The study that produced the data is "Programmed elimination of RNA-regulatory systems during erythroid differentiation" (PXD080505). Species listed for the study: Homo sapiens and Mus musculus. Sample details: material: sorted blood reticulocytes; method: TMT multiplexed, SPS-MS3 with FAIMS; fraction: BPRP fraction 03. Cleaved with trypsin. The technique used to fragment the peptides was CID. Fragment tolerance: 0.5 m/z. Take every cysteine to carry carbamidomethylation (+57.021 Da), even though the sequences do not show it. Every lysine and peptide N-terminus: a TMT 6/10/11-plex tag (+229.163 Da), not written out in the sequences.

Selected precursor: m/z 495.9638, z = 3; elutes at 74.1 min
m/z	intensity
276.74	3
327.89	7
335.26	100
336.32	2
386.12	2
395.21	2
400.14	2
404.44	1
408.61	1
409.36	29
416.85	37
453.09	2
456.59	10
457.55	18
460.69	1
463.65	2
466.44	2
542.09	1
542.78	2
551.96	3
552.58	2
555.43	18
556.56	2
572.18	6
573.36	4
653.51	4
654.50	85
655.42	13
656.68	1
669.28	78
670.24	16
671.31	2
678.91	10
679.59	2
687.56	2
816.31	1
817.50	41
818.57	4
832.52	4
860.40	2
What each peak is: y5^2 = 335.26, b4 = 654.50, y5 = 669.28, b5 = 817.50, y6^2 = 416.85, b5^2 = 409.36, b3 = 555.43, y7-18^2 or b6^2 = 457.55, y5+i = 670.24, b4+i = 655.42, b5+i = 818.57, y6 = 832.52, b3+i = 556.56, y3 = 386.12
Leading candidate: LLVVYPWT[-18.0106]QR
How sure: 80%
Observed mass: 1484.870 Da